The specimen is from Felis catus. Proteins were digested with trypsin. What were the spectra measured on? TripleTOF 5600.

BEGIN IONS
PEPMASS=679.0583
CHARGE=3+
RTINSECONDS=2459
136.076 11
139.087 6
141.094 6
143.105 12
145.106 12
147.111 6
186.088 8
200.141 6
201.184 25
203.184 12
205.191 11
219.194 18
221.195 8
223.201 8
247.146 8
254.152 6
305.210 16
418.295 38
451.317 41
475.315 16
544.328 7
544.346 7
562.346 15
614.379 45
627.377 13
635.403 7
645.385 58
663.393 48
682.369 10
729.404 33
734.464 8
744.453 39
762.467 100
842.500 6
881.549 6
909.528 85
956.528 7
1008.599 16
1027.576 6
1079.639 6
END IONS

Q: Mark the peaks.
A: 762.467 (b5), 909.528 (b6), 645.385 (b4-H2O), 663.393 (b4), 614.379 (y2), 451.317 (y1), 744.453 (b5-H2O), 418.295 (b1), 729.404 (y3), 305.210 (whole tag), 1008.599 (b7), 475.315 (b2), 562.346 (b3), 136.076 (immonium Y), 734.464 (a5), 186.088 (internal-AN), 247.146 (internal-VF), 544.346 (b3-H2O), 635.403 (a4), 956.528 (y5), 842.500 (y4), 1027.576 (y6), 1079.639 (b8)

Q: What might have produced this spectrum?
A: [+304.2054]-LGSTVFVANLDYK[+304.2054]
Est. probability: 99%

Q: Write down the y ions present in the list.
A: y1, y2, y3, y4, y5 and y6.